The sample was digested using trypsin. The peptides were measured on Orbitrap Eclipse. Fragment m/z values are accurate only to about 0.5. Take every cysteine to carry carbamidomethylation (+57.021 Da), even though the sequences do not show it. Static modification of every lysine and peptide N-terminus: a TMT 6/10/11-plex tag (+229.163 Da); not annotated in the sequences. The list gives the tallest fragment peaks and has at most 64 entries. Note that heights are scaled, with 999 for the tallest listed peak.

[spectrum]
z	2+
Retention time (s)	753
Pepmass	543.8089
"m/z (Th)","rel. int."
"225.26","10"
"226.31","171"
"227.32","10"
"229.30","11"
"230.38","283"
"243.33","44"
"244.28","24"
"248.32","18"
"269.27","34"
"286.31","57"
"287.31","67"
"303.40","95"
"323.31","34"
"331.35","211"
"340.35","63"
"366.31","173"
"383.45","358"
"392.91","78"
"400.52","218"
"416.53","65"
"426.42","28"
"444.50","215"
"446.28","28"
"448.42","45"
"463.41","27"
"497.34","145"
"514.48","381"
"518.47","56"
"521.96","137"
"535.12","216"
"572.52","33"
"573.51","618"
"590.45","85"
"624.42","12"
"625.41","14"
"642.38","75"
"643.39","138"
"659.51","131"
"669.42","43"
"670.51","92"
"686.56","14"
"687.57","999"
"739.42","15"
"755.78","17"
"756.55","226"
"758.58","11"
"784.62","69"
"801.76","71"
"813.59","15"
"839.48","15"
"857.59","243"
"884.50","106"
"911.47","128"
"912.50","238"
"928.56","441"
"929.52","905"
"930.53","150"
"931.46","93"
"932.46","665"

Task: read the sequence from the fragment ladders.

From precursor m/z 543.8089 and charge 2+, the neutral mass comes to 1085.603 Da.

y series read C-terminus first; origin at water plus a proton (19.018):
y ion 400.52: +381.50 = an unread stretch
y ion 514.48: +113.96 = N
y ion 643.39: +128.91 = E
y ion 756.55: +113.16 = L/I
Interval from the last y ion to the full peptide (MH+): 330.06 = T with the terminal +229.16

b series, N-terminal end first, starting from the mass of a proton (1.007):
b1 331.35: +330.34 = T with the terminal +229.16
b2 444.50: +113.15 = L/I
b3 573.51: +129.01 = E
b4 687.57: +114.06 = N
b5 784.62: +97.05 = P
From the last b ion up to MH+ less water: 283.98 = a mass that would fit F + H, or H + M(+15.99), or Q + R

Together the steps give TLENP[283.98 Da], with each open stretch written as its mass. Mass does not tell L from I, so L stands for either.

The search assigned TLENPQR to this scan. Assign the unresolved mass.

283.98 Da is QR, whose residues add up to 284.160.
Total: 1085.603 Da calculated, 1085.603 Da from the precursor.

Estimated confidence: very strong, 99%
Annotated peaks: y(3) = 400.52; y(4) = 514.48; y(5) = 643.39; y(6) = 756.55; b(1) = 331.35; b(2) = 444.50; b(3) = 573.51; b(4) = 687.57; b(5) = 784.62; y(2)-NH3 = 286.31; y(4)-NH3 = 497.34; b(2)-H2O = 426.42; b(4)-H2O = 669.42; b(4)-NH3 = 670.51; a(2) = 416.53; a(4) = 659.51; a(1) or y(2) = 303.40; p-H2O^2 = 535.12